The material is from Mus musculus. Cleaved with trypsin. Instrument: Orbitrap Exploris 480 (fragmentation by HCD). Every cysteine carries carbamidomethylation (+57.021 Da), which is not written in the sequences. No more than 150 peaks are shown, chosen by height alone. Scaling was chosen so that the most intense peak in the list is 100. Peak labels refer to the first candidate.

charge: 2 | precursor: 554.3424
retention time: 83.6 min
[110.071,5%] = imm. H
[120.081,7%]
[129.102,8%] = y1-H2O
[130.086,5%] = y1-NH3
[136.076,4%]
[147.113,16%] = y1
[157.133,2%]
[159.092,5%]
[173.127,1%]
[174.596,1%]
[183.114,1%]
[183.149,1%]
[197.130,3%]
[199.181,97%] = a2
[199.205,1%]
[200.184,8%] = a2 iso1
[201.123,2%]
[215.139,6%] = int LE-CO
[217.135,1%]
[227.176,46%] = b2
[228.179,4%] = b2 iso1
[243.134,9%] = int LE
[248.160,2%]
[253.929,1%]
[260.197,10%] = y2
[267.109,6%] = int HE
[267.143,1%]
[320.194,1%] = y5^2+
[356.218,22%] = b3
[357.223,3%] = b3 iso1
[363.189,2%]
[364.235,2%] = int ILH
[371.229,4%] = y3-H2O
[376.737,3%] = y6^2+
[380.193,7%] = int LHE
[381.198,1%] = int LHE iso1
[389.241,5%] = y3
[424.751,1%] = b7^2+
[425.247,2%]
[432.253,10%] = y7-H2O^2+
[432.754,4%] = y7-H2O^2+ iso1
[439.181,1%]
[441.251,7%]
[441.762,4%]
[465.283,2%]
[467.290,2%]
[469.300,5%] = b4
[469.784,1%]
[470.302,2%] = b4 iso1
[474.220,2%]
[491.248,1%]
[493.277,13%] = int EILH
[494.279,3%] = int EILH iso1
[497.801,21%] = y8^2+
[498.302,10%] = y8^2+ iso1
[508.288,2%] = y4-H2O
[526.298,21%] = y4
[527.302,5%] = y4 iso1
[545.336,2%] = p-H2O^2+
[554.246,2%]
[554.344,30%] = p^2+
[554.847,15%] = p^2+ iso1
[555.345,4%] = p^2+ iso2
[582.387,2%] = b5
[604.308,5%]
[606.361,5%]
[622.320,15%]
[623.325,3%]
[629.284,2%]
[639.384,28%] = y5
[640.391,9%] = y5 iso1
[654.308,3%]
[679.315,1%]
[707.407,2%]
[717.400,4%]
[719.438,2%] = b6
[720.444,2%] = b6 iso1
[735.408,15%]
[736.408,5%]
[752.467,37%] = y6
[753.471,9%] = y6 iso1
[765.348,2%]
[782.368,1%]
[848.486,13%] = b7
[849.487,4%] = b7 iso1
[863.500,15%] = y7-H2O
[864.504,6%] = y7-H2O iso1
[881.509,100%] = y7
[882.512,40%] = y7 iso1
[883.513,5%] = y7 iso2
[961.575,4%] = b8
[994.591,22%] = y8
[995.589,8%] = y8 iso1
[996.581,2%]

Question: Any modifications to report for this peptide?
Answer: None to report.

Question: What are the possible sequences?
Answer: LLEILHEIK
Match confidence: near certain, 99%

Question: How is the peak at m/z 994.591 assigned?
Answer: m/z: 994.591 | Ion: y8 | Description: the last 8 residues (LEILHEIK), charge 1+

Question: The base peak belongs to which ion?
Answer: The peak at m/z 881.509 is assigned to y7, which represents the last 7 residues (EILHEIK), charge 1+.

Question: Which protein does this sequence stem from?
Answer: ERO1-like protein alpha (Ero1a, Q8R180), residues 340 to 348.

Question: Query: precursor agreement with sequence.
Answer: The calculated m/z is 554.3422, so the error is +0.3 ppm.